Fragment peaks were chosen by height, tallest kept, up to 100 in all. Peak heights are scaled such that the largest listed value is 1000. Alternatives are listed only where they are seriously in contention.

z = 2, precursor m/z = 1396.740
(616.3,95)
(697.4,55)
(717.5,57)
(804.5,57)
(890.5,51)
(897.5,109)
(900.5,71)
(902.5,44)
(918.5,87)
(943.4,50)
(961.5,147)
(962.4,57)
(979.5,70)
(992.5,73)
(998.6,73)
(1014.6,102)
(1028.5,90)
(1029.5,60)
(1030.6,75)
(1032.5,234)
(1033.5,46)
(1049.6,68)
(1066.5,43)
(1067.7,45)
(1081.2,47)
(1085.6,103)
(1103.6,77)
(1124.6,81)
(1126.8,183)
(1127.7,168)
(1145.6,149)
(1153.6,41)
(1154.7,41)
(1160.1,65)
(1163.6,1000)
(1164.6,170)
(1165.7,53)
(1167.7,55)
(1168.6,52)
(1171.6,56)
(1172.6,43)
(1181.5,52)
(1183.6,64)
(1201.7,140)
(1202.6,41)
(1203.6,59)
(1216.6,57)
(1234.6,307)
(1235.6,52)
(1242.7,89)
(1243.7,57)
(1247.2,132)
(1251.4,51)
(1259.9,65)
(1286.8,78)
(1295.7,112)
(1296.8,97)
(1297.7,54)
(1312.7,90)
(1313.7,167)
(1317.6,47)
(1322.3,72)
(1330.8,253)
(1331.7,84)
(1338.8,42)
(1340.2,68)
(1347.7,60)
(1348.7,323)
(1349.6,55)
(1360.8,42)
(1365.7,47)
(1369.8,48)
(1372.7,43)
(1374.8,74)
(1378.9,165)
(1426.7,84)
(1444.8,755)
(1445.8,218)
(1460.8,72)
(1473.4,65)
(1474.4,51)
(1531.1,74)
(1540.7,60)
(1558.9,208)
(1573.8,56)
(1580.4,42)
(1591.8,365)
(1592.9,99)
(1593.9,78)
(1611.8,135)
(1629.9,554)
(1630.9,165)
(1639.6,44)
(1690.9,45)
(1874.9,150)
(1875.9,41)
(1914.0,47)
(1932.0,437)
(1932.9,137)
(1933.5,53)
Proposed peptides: {"VTVSSASTKGPSVFPLAPSSKSTSGGTAAL": "almost certain"}
Modifications: none; Formula: C121H202N32O43; Matched intensity: 63%; Bonds covered: 16 of 29; Species: Homo sapiens
What each peak is:
979.5	y11
1066.5	y12
1163.6	y13
1234.6	y14
1444.8	y16
1591.8	y17
1690.9	y18
1874.9	y20
1932.0	y21
1030.6	y22++
1124.6	y24++
1160.1	y25++
1203.6	y26++
1247.2	y27++
918.5	b10
1201.7	b13
1348.7	b14
1445.8	b15
1558.9	b16
1629.9	b17
1295.7	b28++
961.5	y11-H2O
1145.6	y13-H2O
1216.6	y14-H2O
1426.7	y16-H2O
1573.8	y17-H2O
1914.0	y21-H2O
900.5	b10-H2O
998.6	b11-NH3
1085.6	b12-NH3
1183.6	b13-H2O
1611.8	b17-H2O
890.5	a10
1330.8	b14-H2O or y15-NH3
1164.6	y13 13C
1202.6	b13 13C
1235.6	y14 13C
1349.6	b14 13C
1592.9	y17 13C
1630.9	b17 13C
1875.9	y20 13C
1932.9	y21 13C

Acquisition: Taxon: Homo sapiens. Sample details: method: Orbitrap Fusion Lumos, chymotrypsin digest, CID. The digesting enzyme was chymotrypsin. How were the ions fragmented? By CID. Fragments were measured at unit resolution, so match them within 0.5 m/z.